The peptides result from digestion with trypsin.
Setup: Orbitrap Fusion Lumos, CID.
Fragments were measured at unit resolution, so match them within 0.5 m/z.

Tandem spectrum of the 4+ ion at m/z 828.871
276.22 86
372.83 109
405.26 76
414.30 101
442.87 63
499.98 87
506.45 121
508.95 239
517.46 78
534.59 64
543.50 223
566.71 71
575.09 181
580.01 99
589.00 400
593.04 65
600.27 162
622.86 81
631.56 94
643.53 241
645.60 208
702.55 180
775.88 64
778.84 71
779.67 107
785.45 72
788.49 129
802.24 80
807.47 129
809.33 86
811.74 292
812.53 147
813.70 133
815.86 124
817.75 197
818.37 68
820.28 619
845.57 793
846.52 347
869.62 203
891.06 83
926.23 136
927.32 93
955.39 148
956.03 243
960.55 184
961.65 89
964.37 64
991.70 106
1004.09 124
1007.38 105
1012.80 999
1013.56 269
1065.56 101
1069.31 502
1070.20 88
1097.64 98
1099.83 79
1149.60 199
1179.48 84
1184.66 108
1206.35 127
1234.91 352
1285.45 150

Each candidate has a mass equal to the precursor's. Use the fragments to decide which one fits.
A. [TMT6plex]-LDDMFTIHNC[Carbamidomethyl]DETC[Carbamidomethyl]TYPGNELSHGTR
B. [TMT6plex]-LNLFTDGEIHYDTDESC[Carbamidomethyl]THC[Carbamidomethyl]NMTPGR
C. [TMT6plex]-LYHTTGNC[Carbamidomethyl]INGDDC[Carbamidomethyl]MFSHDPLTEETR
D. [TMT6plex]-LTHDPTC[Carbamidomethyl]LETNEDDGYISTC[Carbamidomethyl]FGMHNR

C
Number of matched b and y ions: 5 for A, 4 for B, 30 for C and 3 for D.

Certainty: 0.99
Peak labels:
276.22 → y2
405.26 → y3
534.59 → y4
960.55 → y8
1097.64 → y9
1184.66 → y10
593.04 → y10++
869.62 → y14++
955.39 → y16++
1012.80 → y17++
1069.31 → y18++
1206.35 → y20++
1285.45 → y22++
891.06 → y23+++
506.45 → b2
643.53 → b3
372.83 → b4++
508.95 → b7++
589.00 → b8++
645.60 → b9++
702.55 → b10++
788.49 → b12++
926.23 → b14++
991.70 → b15++
785.45 → b18+++
517.46 → y4-NH3
1099.83 → b17-H2O++
845.57 → y7 or b5
1234.91 → b19++ or y21++
961.65 → y8 M+1